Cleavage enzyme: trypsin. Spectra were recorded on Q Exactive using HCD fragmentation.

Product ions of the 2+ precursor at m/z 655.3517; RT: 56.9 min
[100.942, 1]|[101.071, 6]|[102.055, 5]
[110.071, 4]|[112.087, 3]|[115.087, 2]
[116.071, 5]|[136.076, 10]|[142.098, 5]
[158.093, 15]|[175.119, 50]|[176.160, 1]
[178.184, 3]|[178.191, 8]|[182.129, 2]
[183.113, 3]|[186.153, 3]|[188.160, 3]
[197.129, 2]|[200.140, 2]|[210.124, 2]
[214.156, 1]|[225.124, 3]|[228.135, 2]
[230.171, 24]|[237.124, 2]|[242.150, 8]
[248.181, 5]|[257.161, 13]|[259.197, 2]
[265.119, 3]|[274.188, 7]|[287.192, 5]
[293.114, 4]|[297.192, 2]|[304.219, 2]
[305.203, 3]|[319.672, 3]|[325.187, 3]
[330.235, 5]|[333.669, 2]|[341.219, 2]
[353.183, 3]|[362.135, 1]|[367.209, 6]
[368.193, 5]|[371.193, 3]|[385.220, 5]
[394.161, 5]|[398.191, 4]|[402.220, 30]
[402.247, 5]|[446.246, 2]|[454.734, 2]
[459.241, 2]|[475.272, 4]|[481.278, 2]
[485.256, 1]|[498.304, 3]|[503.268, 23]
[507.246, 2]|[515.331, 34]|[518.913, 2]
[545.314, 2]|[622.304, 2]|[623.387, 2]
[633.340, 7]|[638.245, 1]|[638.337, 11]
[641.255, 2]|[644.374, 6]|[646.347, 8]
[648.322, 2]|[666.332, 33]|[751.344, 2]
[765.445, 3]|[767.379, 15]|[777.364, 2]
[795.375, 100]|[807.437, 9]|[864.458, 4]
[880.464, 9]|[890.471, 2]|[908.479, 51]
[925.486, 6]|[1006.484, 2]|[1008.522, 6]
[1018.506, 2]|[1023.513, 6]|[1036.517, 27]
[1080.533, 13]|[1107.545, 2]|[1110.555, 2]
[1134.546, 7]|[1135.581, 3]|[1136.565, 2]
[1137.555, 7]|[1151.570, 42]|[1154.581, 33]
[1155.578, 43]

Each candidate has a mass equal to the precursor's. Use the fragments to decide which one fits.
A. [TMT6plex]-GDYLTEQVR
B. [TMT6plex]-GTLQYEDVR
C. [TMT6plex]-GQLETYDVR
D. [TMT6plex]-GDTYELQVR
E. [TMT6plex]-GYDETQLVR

Answer: D
In terms of matched b and y ions, the counts are 9 for A, 6 for B, 6 for C, 15 for D and 8 for E.

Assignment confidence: high, 99%
Fragment ions: y(1) 175.119, y(2) 274.188, y(3) 402.247, y(4) 515.331, y(5) 644.374, y(6) 807.437, y(7) 908.479, y(8) 1023.513, b(1) 287.192, b(2) 402.220, b(3) 503.268, b(4) 666.332, b(5) 795.375, b(7) 1036.517, b(8) 1135.581, y(1)-17 158.093, y(2)-17 257.161, y(3)-17 385.220, y(4)-17 498.304, y(7)-18 890.471, y(8)-17 1006.484, b(3)-18 485.256, b(4)-18 648.322, b(5)-18 777.364, b(7)-18 1018.506, a(1) 259.197, a(3) 475.272, a(4) 638.337, a(5) 767.379, a(7) 1008.522, parent-18^2 646.347, int QV-28 200.140, int LQ-28 214.156, int QV 228.135, int TY-28 237.124, int LQ 242.150, int TY 265.119, int YE 293.114, int LQV 341.219, int ELQ-18 353.183, int ELQ 371.193, int TYE 394.161, int TYEL 507.246, immonium Q 101.071, immonium E 102.055, immonium R-17 112.087, immonium Y 136.076, intact tag 230.171